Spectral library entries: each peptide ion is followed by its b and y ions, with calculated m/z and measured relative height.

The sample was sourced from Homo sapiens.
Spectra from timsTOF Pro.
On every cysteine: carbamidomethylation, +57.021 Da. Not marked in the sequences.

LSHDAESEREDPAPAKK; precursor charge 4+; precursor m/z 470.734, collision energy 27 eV
275.208[77] <y2>
306.197[63] <y6^2>
338.182[32] <b3>
346.245[36] <y3>
443.298[42] <y4>
453.209[74] <b4>
513.236[73] <b9^2>
514.335[30] <y5>
611.388[34] <y6>
635.271[100] <b11^2>
653.289[58] <b6>

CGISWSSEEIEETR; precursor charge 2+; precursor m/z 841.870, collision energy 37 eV
218.059[66] <b2>
276.167[66] <y2>
331.143[42] <b3>
405.209[46] <y3>
418.175[38] <b4>
534.252[49] <y4>
604.255[44] <b5>
647.336[100] <y5>
691.287[52] <b6>
776.378[49] <y6>
905.421[40] <y7>
992.453[43] <y8>
1079.485[43] <y9>
1265.564[55] <y10>
1352.596[14] <y11>

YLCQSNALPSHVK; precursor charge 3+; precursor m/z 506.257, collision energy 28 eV
246.181[22] <y2>
277.155[56] <b2>
284.166[55] <y5^2>
383.240[34] <y3>
437.185[17] <b3>
470.272[35] <y4>
540.793[28] <y10^2>
565.244[87] <b4>
567.325[100] <y5>
620.809[33] <y11^2>
636.296[40] <b11^2>
652.276[26] <b5>
680.409[22] <y6>
751.446[31] <y7>
766.319[60] <b6>
837.356[37] <b7>
865.489[37] <y8>
952.521[27] <y9>

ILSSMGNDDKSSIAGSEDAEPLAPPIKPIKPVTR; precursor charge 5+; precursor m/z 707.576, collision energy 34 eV
227.175[46] <b2>
314.207[49] <b3>
401.239[42] <b4>
472.288[46] <y4>
574.766[53] <b11^2>
574.879[70] <y10^2>
589.301[38] <b6>
600.383[46] <y5>
623.406[100] <y11^2>
658.924[44] <y12^2>
710.343[72] <b14^2>
713.467[24] <y6>
715.466[41] <y13^2>
763.993[43] <y14^2>
810.520[61] <y7>
818.371[11] <b8>
828.514[32] <y15^2>
904.404[42] <b18^2>
921.546[57] <y17^2>
938.615[53] <y8>
939.923[36] <b19^2>
1058.094[42] <y20^2>
1148.751[50] <y10>
1245.804[32] <y11>
1348.641[27] <b13>
1526.978[21] <y14>